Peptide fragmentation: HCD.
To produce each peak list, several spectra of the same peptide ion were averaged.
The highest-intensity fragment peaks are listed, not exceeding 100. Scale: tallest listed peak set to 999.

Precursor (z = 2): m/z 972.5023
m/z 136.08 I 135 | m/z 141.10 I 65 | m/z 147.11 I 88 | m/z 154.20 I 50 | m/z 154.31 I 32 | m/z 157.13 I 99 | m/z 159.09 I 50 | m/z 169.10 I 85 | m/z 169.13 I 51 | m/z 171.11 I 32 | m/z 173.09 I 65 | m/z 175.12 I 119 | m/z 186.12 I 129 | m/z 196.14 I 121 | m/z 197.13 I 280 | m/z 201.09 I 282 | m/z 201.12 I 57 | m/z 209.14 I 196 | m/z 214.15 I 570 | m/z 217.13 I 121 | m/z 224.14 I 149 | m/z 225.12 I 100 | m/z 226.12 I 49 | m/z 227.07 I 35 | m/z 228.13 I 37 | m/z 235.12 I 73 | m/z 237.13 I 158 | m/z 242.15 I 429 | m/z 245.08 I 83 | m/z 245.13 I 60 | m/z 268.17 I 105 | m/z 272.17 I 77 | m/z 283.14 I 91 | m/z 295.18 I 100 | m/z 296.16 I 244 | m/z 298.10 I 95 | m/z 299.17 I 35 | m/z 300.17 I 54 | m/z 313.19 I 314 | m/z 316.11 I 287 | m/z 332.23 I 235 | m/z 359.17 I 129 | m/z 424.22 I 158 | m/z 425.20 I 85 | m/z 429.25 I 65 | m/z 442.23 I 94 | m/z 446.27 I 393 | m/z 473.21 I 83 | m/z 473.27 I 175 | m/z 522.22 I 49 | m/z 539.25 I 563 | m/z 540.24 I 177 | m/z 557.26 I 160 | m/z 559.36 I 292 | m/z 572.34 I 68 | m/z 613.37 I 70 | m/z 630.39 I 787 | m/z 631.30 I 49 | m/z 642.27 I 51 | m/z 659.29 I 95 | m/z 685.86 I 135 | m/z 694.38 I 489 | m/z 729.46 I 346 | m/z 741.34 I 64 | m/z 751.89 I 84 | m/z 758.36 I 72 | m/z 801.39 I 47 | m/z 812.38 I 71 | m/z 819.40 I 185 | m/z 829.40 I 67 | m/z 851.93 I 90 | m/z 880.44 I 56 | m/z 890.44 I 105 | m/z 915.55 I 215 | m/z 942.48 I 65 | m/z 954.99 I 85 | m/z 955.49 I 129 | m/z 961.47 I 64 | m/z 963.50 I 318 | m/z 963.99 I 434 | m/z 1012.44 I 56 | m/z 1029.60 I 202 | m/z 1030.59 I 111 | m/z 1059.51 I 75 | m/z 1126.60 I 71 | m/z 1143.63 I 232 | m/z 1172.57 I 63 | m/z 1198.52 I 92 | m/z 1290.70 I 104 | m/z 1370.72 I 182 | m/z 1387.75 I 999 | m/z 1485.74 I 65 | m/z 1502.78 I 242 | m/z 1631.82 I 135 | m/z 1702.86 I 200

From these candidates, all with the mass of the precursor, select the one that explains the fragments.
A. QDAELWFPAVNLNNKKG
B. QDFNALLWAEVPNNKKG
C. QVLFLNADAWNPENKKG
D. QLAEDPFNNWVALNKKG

It's D: QLAEDPFNNWVALNKKG. Matched b and y fragment ions: 6 for A, 3 for B, 3 for C and 19 for D.

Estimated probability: 99%
Fragment matches: 159.09 [immonium W], 171.11 [VA internal], 173.09 [AE-CO internal], 186.12 [y2-H2O+], 201.09 [AE internal], 214.15 [a2+], 217.13 [PF-CO internal], 224.14 [b2-H2O+], 225.12 [b2-NH3+], 227.07 [ED-H2O internal], 228.13 [LN internal], 242.15 [b2+], 245.08 [ED internal], 245.13 [PF internal], 295.18 [b3-H2O+], 296.16 [b3-NH3+], 298.10 [AED-H2O internal], 299.17 [ALN internal], 313.19 [b3+], 316.11 [AED internal], 332.23 [y3+], 359.17 [PFN internal], 424.22 [b4-H2O+], 425.20 [b4-NH3+], 429.25 [y4-NH3+], 442.23 [b4+], 446.27 [y4+], 473.21 [PFNN internal], 539.25 [b5-H2O+], 557.26 [b5+], 559.36 [y5+], 613.37 [y6-NH3+], 630.39 [y6+], 659.29 [PFNNW internal], 685.86 [y12-NH3++], 694.38 [y12++], 729.46 [y7+], 751.89 [y13++], 758.36 [PFNNWV internal], 851.93 [y15++], 915.55 [y8+], 963.50 [precursor-H2O++], 963.99 [precursor-NH3++], 1012.44 [b9-NH3+], 1126.60 [y10-NH3+], 1143.63 [y10+], 1198.52 [b10-NH3+], 1290.70 [y11+], 1370.72 [y12-NH3+], 1387.75 [y12+], 1485.74 [y13-NH3+], 1502.78 [y13+], 1631.82 [y14+], 1702.86 [y15+]